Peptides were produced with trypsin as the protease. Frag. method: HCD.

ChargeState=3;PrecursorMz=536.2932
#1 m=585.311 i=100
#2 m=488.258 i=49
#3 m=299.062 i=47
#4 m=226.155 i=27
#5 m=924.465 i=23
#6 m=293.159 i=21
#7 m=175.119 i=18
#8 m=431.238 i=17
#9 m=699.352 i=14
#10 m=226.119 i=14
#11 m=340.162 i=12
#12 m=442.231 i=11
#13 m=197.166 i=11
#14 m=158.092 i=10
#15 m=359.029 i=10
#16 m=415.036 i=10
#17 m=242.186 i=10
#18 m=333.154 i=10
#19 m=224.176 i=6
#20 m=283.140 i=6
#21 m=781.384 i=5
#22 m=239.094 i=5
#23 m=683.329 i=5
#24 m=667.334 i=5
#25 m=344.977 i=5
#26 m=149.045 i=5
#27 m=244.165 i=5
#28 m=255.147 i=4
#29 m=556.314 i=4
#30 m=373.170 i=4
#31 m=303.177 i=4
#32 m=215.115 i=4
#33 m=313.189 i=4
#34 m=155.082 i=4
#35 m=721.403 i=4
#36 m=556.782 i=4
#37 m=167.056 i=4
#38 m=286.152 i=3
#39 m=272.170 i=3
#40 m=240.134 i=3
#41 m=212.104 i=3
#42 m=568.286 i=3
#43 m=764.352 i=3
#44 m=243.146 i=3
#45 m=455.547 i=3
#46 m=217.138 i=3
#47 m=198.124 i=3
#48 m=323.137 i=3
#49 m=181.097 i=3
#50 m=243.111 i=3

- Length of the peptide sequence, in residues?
  The peptide has 16 residues.

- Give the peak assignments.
  175.119 [y_1+ +R] | 303.177 [y_3+ +AG] | 431.238 [y_5+ +GA] | 488.258 [y_6+ +G] | 585.311 [y_7+ +P] | 293.159 [y_7++] | 699.352 [y_8+ +N] | 924.465 [y_10+ +PQ] | 242.186 [b_2+ +KL] | 158.092 [y_1-NH3+] | 215.115 [y_2-NH3+] | 286.152 [y_3-NH3+] | 568.286 [y_7-NH3+] | 224.176 [b_2-H2O+] | 155.082 [int(PG)] | 198.124 [int(PQ-CO)] | 212.104 [int(NP)] | 226.119 [int(PQ)] | 226.155 [int(PK)] | 243.111 [int(QN)] | 283.140 [int(PGGA)] | 313.189 [int(PKS)] | 340.162 [int(PQN)] | 442.231 [int(PKSE)]

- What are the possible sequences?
  KLPKSEPQNPGGAAGR (confidence 99%)